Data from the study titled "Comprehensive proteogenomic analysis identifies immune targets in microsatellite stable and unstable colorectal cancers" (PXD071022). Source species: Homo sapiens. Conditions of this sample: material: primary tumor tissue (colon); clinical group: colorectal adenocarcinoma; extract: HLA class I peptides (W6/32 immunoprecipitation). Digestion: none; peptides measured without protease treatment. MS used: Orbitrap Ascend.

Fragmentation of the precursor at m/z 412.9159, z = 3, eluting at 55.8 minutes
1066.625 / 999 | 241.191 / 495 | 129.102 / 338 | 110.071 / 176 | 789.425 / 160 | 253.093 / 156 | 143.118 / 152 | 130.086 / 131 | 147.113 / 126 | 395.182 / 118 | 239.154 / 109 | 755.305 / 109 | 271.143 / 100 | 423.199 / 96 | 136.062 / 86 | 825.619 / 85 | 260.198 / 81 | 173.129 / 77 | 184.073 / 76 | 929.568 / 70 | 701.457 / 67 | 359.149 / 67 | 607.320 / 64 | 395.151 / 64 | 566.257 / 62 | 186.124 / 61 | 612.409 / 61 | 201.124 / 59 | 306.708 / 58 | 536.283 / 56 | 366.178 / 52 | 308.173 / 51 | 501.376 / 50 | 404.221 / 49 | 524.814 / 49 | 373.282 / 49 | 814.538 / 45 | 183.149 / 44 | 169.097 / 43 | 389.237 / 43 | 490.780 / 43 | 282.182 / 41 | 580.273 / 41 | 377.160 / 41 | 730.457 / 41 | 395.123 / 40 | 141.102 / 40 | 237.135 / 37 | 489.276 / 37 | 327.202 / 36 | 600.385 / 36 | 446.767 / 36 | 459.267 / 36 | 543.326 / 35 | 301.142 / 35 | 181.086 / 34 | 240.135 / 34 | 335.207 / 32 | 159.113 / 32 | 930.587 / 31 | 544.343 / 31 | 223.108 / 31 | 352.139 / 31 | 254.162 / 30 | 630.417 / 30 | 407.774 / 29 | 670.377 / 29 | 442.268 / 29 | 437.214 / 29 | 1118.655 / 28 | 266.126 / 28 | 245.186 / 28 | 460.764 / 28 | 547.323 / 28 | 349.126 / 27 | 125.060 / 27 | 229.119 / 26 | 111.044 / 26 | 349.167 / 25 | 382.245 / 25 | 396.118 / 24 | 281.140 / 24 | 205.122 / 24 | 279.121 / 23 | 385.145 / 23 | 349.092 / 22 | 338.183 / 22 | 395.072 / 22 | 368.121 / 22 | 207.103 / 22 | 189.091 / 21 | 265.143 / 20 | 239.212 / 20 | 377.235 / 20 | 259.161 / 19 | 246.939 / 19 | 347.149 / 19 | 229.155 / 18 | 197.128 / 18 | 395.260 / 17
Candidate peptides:
* AVHDIAEKLIK [0.99]
Modified residues: none
Calculated mass: 1235.7238 Da
Precursor error: +1.7 ppm
Share of listed intensity explained: 45%
Cleavages seen: 10 of 10
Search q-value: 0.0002
Organism: Homo sapiens
Peaks accounted for:
* 147.113 = y(1)
* 260.198 = y(2)
* 373.282 = y(3)
* 501.376 = y(4)
* 630.417 = y(5)
* 701.457 = y(6)
* 814.538 = y(7)
* 407.774 = y(7)(2+)
* 929.568 = y(8)
* 1066.625 = y(9)
* 389.237 = y(10)(3+)
* 308.173 = b(3)
* 423.199 = b(4)
* 536.283 = b(5)
* 607.320 = b(6)
* 489.276 = b(9)(2+)
* 129.102 = y(1)-H2O
* 130.086 = y(1)-NH3
* 612.409 = y(5)-H2O
* 306.708 = y(5)-H2O(2+)
* 524.814 = y(9)-H2O(2+)
* 143.118 = a(2)
* 366.178 = int(HDI)
* 437.214 = int(HDIA)
* 442.268 = int(IAEK)
* 110.071 = immonium H